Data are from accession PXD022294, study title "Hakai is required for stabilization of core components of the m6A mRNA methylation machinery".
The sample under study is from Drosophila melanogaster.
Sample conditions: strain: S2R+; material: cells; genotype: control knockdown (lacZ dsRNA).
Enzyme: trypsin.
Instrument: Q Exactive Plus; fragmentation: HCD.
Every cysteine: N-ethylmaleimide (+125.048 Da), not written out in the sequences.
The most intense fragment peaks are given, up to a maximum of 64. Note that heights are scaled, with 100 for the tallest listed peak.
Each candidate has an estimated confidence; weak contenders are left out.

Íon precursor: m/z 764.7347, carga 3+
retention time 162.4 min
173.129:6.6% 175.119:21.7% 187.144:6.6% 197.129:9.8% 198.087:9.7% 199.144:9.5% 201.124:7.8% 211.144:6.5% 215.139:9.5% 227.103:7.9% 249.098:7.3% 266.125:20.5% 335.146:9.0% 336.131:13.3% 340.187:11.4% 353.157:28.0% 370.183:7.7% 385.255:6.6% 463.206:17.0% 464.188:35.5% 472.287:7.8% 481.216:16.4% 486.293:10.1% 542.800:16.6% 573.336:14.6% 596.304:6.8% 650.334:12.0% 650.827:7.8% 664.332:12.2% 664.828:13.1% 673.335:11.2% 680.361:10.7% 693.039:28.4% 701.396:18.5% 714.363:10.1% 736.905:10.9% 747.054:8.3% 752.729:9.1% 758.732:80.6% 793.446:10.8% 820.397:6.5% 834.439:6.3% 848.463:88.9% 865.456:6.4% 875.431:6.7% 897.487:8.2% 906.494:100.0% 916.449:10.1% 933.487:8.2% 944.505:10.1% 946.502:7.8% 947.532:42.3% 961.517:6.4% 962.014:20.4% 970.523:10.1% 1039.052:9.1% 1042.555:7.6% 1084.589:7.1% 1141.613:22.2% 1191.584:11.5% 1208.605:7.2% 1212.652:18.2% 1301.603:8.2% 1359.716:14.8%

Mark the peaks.
y1 at 175.12 | y3 at 385.26 | y4 at 472.29 | y5 at 573.34 | y6 at 701.40 | y7 at 848.46 | y8 at 947.53 | y9 at 1084.59 | y9++ at 542.80 | y10 at 1141.61 | y11 at 1212.65 | y12 at 1359.72 | y12++ at 680.36 | y13++ at 736.91 | y14++ at 793.45 | y16++ at 906.49 | y17++ at 970.52 | y18++ at 1039.05 | y18+++ at 693.04 | b3 at 353.16 | b4 at 481.22 | b7 at 820.40 | b8 at 933.49 | b11 at 1208.61 | b12++ at 673.34 | y16-H2O++ at 897.49 | y17-H2O++ at 961.52 | y17-NH3++ at 962.01 | b2-H2O at 198.09 | b3-H2O at 335.15 | b3-NH3 at 336.13 | b4-H2O at 463.21 | b4-NH3 at 464.19 | b8-NH3 at 916.45 | b11-NH3 at 1191.58 | b12-H2O++ at 664.33 | b12-NH3++ at 664.83 | b13-NH3++ at 714.36 | prec-H2O+++ at 758.73 | internal-PL at 211.14 | internal-PE at 227.10 | internal-HQ at 266.13 | internal-PEL at 340.19

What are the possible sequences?
QSHQPELLFAGHVFQTSPLR, 0.99